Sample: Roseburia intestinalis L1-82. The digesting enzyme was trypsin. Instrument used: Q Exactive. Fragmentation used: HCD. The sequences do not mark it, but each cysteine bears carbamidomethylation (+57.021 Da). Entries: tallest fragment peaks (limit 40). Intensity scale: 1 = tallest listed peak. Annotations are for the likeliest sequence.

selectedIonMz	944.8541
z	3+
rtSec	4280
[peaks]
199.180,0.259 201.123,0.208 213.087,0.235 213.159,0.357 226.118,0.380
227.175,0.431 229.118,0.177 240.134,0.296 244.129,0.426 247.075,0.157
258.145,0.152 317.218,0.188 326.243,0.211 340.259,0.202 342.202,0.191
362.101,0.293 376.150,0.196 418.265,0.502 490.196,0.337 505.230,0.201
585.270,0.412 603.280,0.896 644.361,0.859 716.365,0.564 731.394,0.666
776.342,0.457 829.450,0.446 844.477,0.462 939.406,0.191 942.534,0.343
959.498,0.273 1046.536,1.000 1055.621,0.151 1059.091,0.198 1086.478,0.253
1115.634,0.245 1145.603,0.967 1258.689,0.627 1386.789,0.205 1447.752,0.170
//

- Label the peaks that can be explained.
  317.218 is y3 +GLK; 418.265 is y4 +T; 644.361 is y6 +PE; 731.394 is y7 +S; 844.477 is y8 +I; 959.498 is y9 +D; 1046.536 is y10 +S; 1145.603 is y11 +V; 1258.689 is y12 +I; 1386.789 is y13 +K; 1059.091 is y19++; 1115.634 is y20++ +I; 247.075 is b2 +MD; 362.101 is b3 +D; 490.196 is b4 +K; 603.280 is b5 +L; 716.365 is b6 +I; 829.450 is b7 +I; 942.534 is b8 +I; 1055.621 is b9 +L; 201.123 is y4-NH3++; 585.270 is b5-H2O; 199.180 is LI-CO internal; 213.159 is IV internal; 227.175 is LI internal; 229.118 is LD internal; 240.134 is EK-H2O internal; 244.129 is DK internal; 258.145 is EK internal; 340.259 is LII internal; 342.202 is ILD internal; 505.230 is LDFE internal

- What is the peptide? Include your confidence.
  MDDKLIIILDFEKIVSDISPETGLK
Chance of being right: 0.99
Other possibilities: none close

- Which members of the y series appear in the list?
  y3, y4, y6, y7, y8, y9, y10, y11, y12, y13, y19 and y20.

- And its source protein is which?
  Stage 0 sporulation protein A homolog (cheV, C7G6V9), residues 133 to 157.

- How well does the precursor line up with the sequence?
  With a calculated m/z of 944.8487, the error comes to +5.7 ppm.